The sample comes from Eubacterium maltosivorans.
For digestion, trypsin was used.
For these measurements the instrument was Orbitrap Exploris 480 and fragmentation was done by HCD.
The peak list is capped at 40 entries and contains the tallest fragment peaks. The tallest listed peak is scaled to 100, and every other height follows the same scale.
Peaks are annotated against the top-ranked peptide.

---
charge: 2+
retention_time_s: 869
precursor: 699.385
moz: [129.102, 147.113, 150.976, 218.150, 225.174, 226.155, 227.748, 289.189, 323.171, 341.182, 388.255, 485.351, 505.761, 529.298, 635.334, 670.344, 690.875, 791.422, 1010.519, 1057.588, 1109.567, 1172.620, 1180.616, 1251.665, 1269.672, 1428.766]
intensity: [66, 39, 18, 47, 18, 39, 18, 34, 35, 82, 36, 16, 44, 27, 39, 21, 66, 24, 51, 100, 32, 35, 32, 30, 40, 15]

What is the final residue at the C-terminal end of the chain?
Lysine, K.

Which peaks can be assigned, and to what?
| m/z | ion |
|---|---|
| 147.113 | y1 |
| 218.150 | y2 |
| 289.189 | y3 |
| 388.255 | y4 |
| 1057.588 | y10 |
| 529.298 | y10 2+ |
| 1172.620 | y11 |
| 1269.672 | y12 |
| 635.334 | y12 2+ |
| 226.155 | b2 |
| 341.182 | b3 |
| 1010.519 | b9 |
| 505.761 | b9 2+ |
| 1180.616 | b11 |
| 1251.665 | b12 |
| 129.102 | y1-H2O |
| 323.171 | b3-H2O |
| 690.875 | parent-NH3 2+ |
| 670.344 | internal-PTQTLE |

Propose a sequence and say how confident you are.
  KPDPTQTLEVAAK | secure, 99%

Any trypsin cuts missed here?
No.

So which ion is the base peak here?
The identity of the m/z 1057.588 peak is y10: the last 10 residues (PTQTLEVAAK), charge 1+.

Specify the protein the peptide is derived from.
Phosphoglycolate phosphatase (CPZ25_015365, A0A4P9CAL7), residues 154 to 166.

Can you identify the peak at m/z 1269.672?
m/z 1269.672 is y12: the last 12 residues (PDPTQTLEVAAK), charge 1+.